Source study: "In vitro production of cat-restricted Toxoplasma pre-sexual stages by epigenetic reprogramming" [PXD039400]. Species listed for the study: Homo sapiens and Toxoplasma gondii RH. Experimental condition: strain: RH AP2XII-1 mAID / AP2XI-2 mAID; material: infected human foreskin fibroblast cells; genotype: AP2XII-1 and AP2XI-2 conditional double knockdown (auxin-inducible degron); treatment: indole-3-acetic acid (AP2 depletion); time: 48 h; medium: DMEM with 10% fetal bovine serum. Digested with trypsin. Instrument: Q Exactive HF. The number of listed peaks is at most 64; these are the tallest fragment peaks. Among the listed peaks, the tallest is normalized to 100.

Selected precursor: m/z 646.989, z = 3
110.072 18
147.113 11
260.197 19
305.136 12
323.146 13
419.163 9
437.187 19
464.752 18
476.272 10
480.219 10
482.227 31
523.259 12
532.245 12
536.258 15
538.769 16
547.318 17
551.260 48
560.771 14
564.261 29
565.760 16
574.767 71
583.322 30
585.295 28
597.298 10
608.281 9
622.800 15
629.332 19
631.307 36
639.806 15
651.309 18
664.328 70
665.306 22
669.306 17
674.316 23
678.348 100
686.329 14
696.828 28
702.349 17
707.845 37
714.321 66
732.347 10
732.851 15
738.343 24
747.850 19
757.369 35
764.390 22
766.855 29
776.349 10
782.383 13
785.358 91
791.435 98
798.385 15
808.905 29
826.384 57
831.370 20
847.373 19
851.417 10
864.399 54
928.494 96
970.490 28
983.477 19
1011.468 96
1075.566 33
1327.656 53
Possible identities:
#1 NAHNVEQAFHIMASEIK, secure, 99%
Modifications: none; Molecular formula: C84H131N25O26S; Calculated mass: 1937.9418 Da; Explained intensity: 54%; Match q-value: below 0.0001; Precursor neutral mass: 1937.945 Da; Order taken from the database: N1-A2, Q7-A8, S14-E15
Ion assignments: 678.348 is y6 | 791.435 is y7 | 1011.468 is b9 | 928.494 is y8 | 574.767 is b10^2+ | 864.399 is b8 | 631.307 is b11^2+ | 1075.566 is y9 | 766.855 is b14-18^2+ | 808.905 is y14^2+ | 585.295 is y15^3+ | 696.828 is b12^2+ | 665.306 is b6 | 831.370 is b15-18^2+ | 437.187 is b4 | 260.197 is y2 | 847.373 is b8-17 | 983.477 is a9 | 464.752 is y8^2+ | 110.072 is immonium H | 547.318 is y5 | 702.349 is y12^2+ | 565.760 is b10-18^2+ | 732.851 is b13^2+ isotope | 622.800 is b11-17^2+ | 536.258 is b5 | 323.146 is b3 | 305.136 is b3-18 | 147.113 is y1 | 480.219 is int. HNVE | 732.347 is b13^2+ | 476.272 is y4 | 419.163 is int. MASE
Further peaks fit a co-eluting peptide: AHDGGIYAISWSPDSTHLLSASGDK [z=4] - 551.260 is b6 | 564.261 is y6 | 714.321 is b7 | 785.358 is b8 | 1327.656 is y13